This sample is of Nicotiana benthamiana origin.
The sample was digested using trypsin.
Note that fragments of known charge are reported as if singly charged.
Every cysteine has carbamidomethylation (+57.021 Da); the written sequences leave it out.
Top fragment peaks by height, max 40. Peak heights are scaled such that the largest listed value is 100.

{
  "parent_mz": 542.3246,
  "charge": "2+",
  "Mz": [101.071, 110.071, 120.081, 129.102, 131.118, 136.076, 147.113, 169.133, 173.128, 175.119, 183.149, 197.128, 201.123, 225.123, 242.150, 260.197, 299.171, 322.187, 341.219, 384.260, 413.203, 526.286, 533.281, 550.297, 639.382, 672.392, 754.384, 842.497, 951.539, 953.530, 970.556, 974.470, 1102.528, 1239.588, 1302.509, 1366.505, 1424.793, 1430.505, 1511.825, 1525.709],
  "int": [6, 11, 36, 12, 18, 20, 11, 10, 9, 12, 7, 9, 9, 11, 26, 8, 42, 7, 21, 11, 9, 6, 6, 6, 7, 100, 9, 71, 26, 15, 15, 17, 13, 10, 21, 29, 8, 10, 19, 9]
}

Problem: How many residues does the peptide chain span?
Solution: It has 10 residues.

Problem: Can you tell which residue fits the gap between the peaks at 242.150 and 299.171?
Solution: Subtraction gives 57.021, which matches the residue mass of glycine (G) (57.021).

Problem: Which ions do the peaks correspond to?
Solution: 101.071 imm(Q), 129.102 y1-H2O, 147.113 y1, 169.133 PV-CO internal, 197.128 PV internal, 225.123 b2-NH3, 242.150 b2, 260.197 y2, 299.171 b3, 413.203 PVSE internal, 526.286 PVSEL internal, 672.392 y6, 842.497 y8, 953.530 y9-NH3, 970.556 y9

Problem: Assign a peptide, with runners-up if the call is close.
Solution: IQGLPVSELK
Confidence: confident, 99%

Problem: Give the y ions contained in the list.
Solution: y1, y2, y6, y8 and y9.

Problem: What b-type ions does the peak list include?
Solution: b2 and b3.